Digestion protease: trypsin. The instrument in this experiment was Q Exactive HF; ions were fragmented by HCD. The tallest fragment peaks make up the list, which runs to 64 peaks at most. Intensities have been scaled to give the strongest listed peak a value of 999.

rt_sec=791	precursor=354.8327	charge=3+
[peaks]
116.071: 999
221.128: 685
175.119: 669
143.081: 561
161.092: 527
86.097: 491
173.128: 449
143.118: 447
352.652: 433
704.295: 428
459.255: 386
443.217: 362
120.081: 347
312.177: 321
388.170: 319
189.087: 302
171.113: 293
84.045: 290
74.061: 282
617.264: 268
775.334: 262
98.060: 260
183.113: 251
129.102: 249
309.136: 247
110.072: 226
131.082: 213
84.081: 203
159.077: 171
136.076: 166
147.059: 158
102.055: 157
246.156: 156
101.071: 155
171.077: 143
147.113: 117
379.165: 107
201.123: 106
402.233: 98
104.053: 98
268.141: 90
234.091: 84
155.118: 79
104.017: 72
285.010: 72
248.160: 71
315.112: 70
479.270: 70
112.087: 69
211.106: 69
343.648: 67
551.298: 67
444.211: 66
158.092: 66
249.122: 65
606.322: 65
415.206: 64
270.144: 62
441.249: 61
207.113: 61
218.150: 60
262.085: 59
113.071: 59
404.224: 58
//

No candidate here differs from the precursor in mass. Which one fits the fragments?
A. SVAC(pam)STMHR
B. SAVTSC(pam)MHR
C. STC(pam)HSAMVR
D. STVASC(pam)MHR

Pick D, STVASC(pam)MHR. For the b and y ions, the match counts are 3 for A, 8 for B, 2 for C and 10 for D.

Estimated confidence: high, 90%
What each peak is: 175.119 y1, 312.177 y2, 443.217 y3, 617.264 y4, 309.136 y4++, 704.295 y5, 352.652 y5++, 775.334 y6, 388.170 y6++, 189.087 b2, 158.092 y1-NH3, 343.648 y5-H2O++, 379.165 y6-H2O++, 171.077 b2-H2O, 270.144 b3-H2O, 161.092 a2, 74.061 T immonium, 104.053 M immonium, 110.072 H immonium, 112.087 R-NH3 immonium